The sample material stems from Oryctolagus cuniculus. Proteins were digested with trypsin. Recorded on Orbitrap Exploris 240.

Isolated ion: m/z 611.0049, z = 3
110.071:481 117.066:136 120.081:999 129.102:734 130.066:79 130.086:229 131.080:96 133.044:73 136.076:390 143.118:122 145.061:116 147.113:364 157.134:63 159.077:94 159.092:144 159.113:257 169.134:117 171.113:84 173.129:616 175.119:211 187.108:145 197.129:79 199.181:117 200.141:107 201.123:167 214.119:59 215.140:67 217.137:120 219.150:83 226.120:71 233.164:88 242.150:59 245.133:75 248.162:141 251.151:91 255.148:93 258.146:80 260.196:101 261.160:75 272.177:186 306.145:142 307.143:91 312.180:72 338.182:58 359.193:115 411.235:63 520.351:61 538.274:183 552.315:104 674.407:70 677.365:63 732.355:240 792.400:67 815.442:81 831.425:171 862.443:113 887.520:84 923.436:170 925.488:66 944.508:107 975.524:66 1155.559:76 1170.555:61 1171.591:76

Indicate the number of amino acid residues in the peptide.
16 amino acid residues.

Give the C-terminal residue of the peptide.
The residue is arginine (R).

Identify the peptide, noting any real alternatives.
SAFLLQNLLVGHPEHR (confidence 99%)

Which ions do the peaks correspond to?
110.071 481 imm H
117.066 136 n/a
120.081 999 imm F
129.102 734 n/a
130.066 79 n/a
130.086 229 n/a
131.080 96 a_2
133.044 73 n/a
136.076 390 n/a
143.118 122 n/a
145.061 116 n/a
147.113 364 n/a
157.134 63 n/a
159.077 94 b_2
159.092 144 n/a
159.113 257 n/a
169.134 117 n/a
171.113 84 n/a
173.129 616 n/a
175.119 211 y_1
187.108 145 n/a
197.129 79 n/a
199.181 117 n/a
200.141 107 n/a
201.123 167 n/a
214.119 59 n/a
215.140 67 n/a
217.137 120 n/a
219.150 83 n/a
226.120 71 n/a
233.164 88 n/a
242.150 59 n/a
245.133 75 n/a
248.162 141 n/a
251.151 91 n/a
255.148 93 n/a
258.146 80 n/a
260.196 101 n/a
261.160 75 n/a
272.177 186 n/a
306.145 142 b_3
307.143 91 n/a
312.180 72 y_2
338.182 58 n/a
359.193 115 n/a
411.235 63 n/a
520.351 61 n/a
538.274 183 y_4
552.315 104 n/a
674.407 70 n/a
677.365 63 n/a
732.355 240 y_6
792.400 67 n/a
815.442 81 n/a
831.425 171 y_7
862.443 113 n/a
887.520 84 n/a
923.436 170 n/a
925.488 66 n/a
944.508 107 y_8
975.524 66 n/a
1155.559 76 n/a
1170.555 61 n/a
1171.591 76 n/a

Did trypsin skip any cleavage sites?
None were missed.